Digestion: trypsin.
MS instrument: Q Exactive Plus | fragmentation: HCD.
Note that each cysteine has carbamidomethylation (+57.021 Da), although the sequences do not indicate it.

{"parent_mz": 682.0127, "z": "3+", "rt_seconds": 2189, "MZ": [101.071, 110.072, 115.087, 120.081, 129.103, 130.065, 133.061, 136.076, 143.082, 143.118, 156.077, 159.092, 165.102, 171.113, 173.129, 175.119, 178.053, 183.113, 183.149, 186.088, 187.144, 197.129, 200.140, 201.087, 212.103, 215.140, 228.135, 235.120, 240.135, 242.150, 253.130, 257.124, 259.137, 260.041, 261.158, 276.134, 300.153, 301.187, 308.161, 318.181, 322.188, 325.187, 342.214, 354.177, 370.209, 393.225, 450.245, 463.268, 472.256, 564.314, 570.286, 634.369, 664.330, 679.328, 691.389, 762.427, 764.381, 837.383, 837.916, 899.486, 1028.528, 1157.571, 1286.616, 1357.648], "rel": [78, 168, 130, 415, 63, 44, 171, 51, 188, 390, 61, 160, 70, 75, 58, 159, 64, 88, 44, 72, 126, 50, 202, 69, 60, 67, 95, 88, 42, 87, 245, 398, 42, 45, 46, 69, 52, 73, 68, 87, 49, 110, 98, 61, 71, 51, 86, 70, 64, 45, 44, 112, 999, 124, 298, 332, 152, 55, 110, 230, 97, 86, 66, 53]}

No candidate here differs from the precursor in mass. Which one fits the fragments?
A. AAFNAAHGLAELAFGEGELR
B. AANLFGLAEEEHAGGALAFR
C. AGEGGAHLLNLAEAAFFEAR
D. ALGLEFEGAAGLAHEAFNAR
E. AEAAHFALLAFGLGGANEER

Candidate B, AANLFGLAEEEHAGGALAFR. b and y ions that find a matching peak: 2 for A, 18 for B, 1 for C, 4 for D and 2 for E.

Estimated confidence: 99%
Fragment matches:
y1+: 175.119
y2+: 322.188
y3+: 393.225
y6+: 634.369
y7+: 691.389
y8+: 762.427
y9+: 899.486
y9++: 450.245
y10+: 1028.528
y11+: 1157.571
y12+: 1286.616
y13+: 1357.648
y13++: 679.328
y15++: 764.381
y16++: 837.916
b2+: 143.082
b3+: 257.124
b4+: 370.209
y11-H2O++: 570.286
a2+: 115.087
a4+: 342.214
GL-CO internal: 143.118
GL internal: 171.113
AN internal: 186.088
NL-CO internal: 200.140
AE internal: 201.087
NL internal: 228.135
GLA internal: 242.150
LF internal: 261.158
LFG internal: 318.181
imm H: 110.072
imm F: 120.081